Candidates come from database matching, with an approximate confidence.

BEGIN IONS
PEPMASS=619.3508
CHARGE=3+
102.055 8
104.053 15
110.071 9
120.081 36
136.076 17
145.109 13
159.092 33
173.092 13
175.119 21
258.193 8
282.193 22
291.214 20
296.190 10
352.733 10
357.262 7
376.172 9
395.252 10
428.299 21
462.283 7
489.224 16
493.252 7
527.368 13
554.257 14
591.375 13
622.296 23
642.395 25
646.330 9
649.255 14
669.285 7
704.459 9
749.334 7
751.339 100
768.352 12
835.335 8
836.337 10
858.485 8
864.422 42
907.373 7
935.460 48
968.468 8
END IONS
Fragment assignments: {"y1 +R": 175.119, "y4 +SYE": 554.257, "y5 +D": 669.285, "y6 +V": 768.352, "y8 +SI": 968.468, "b1 +(+144.10)-L": 258.193, "b2 +H": 395.252, "b4 +PV": 591.375, "b4^2": 296.190, "b5 +I": 704.459, "b5^2": 352.733, "imm E": 102.055, "imm H": 110.071, "imm Y": 136.076, "whole tag": 145.109}
Potential peptides:
* (+144.10)-LHPVILASIVDSYER	0.99
Mods: an iTRAQ 4-plex tag on the N-terminus | Precursor error: -1.1 ppm | Intensity explained: 25% | Bonds covered: 9 of 14 | Measured neutral mass: 1855.031 Da

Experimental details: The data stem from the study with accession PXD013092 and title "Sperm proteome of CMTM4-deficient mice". Sample origin: Mus musculus. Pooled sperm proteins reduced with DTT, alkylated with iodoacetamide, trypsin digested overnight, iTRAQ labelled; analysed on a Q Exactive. Recorded for this sample: material: sperm; itraq mix: Cmtm4 knockout and wild type. Enzyme: trypsin. What were the spectra measured on? Q Exactive.